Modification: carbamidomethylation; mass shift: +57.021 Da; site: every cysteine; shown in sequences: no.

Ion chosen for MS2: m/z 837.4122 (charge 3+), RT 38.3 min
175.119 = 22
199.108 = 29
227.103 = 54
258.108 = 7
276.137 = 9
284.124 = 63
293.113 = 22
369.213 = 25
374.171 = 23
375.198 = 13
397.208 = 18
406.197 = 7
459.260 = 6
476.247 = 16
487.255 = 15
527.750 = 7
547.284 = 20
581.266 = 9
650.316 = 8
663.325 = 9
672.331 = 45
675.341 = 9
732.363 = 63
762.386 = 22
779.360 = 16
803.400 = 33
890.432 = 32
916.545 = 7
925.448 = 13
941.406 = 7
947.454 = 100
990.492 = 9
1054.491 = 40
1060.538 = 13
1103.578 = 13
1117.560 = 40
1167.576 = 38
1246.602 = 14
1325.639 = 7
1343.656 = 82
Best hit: M(ox)KPEFIYEIPEGLGSAGQATAER (very high)
Mods: oxidation on M1
Precursor mass error: -0.4 ppm
Explained intensity: 94%
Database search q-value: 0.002
Protein's organism: Aliivibrio salmonicida
Peptide ends: one end was not made by the enzyme
Residues whose order the peaks leave open: M1-K2, P3-I6, A21-E22
Ions assigned: 175.119 [y1], 375.198 [y3], 476.247 [y4], 547.284 [y5], 675.341 [y6], 732.363 [y7], 803.400 [y8], 890.432 [y9], 947.454 [y10], 1060.538 [y11], 1117.560 [y12], 1246.602 [y13], 1343.656 [y14], 672.331 [y14 2+], 276.137 [b2], 762.386 [b6], 925.448 [b7], 1054.491 [b8], 527.750 [b8 2+], 1167.576 [b9], 1325.639 [y14-H2O], 663.325 [y14-H2O 2+], 990.492 [b8-CH4SO], 1103.578 [b9-CH4SO], 199.108 [int(PE-CO)], 227.103 [int(PE)], 284.124 [int(PEG)], 293.113 [int(YE)], 374.171 [int(PEF)], 397.208 [int(IPEG)], 406.197 [int(IYE)], 487.255 [int(PEFI)], 650.316 [int(PEFIY)], 779.360 [int(PEFIYE)]

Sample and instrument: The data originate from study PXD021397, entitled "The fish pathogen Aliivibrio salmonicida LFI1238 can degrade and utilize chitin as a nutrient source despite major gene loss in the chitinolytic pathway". The material is from Aliivibrio salmonicida LFI1238. Sample conditions: strain: LFI1238; medium: minimal medium with 1% beta-chitin as sole carbon source; time: mid-exponential phase. Proteins were subjected to digestion with trypsin. Data were collected with HCD fragmentation on Q Exactive.